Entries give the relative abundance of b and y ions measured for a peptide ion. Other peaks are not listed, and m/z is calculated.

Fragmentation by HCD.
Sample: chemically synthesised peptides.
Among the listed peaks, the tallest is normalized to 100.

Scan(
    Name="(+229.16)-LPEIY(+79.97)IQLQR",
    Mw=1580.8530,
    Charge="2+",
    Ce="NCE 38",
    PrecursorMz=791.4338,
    masses=[343.254, 175.119, 1239.613, 569.350, 303.178, 682.434, 416.262, 925.463, 544.320, 1013.518, 657.404, 900.434, 620.310, 1038.547, 1166.606, 1407.749, 440.307, 1279.690],
    heights=[100, 33, 27, 12, 11, 11, 8, 8, 6, 6, 4, 4, 3, 3, 3, 3, 2, 1],
    annotation=["b1", "y1", "y9", "b3", "y2", "b4", "y3", "b5", "y4", "y7", "y5", "y6", "y9++", "b6", "b7", "b9", "b2", "b8"]
)

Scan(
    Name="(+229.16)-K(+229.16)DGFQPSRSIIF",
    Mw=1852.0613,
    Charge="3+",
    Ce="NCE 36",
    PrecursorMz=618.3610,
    masses=[351.731, 517.805, 819.472, 1151.621, 453.776, 166.086, 380.242, 787.956, 279.170, 609.848, 294.218, 722.420, 947.531, 731.414, 844.498, 1266.648, 702.455, 906.545, 1034.604, 479.286, 566.332, 687.898, 1094.599, 474.269],
    heights=[100, 58, 28, 21, 18, 13, 12, 12, 10, 9, 6, 5, 5, 4, 4, 4, 3, 3, 3, 2, 2, 2, 2, 1],
    annotation=["b2++", "b5++", "y7", "y10", "b4++", "y1", "b3++", "b10++", "y2", "b7++", "b1++", "y6", "y8", "b9++", "b11++", "y11", "b2", "b4", "b5", "y4", "b6++", "b8++", "y9", "y8++"]
)

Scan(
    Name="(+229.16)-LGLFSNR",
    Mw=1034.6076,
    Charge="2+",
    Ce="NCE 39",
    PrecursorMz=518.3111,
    masses=[513.360, 175.119, 693.368, 660.428, 400.276, 343.254, 861.503, 747.460, 523.262, 289.162, 376.194, 636.346],
    heights=[100, 79, 70, 59, 41, 35, 33, 32, 14, 8, 8, 8],
    annotation=["b3", "y1", "y6", "b4", "b2", "b1", "b6", "b5", "y4", "y2", "y3", "y5"]
)

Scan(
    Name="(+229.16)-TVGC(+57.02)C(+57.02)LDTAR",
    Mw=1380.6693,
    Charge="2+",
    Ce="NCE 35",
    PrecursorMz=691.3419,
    masses=[347.204, 175.119, 1035.480, 331.218, 430.286, 952.398, 647.338, 807.369, 1051.466, 487.308, 246.156, 462.231, 575.315, 735.345, 920.453, 1136.528, 1207.565, 895.376],
    heights=[100, 56, 35, 34, 21, 20, 18, 18, 14, 12, 11, 6, 6, 6, 5, 5, 4, 3],
    annotation=["y3", "y1", "b7", "b1", "b2", "y8", "b4", "b5", "y9", "b3", "y2", "y4", "y5", "y6", "b6", "b8", "b9", "y7"]
)

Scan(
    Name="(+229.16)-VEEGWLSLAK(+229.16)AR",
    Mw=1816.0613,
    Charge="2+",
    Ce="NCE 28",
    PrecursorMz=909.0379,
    masses=[587.324, 329.239, 458.281, 874.567, 175.119, 1230.752, 821.982, 615.880, 987.651, 943.509, 680.401, 644.345, 1488.837, 674.451, 1359.795, 744.922, 246.156, 1030.541, 1173.731, 603.414, 787.535],
    heights=[100, 78, 72, 50, 48, 42, 40, 38, 38, 33, 28, 25, 25, 23, 23, 17, 13, 13, 13, 12, 10],
    annotation=["b3", "b1", "b2", "y6", "y1", "y9", "b11++", "y9++", "y7", "b6", "y10++", "b4", "y11", "y4", "y10", "y11++", "y2", "b7", "y8", "y3", "y5"]
)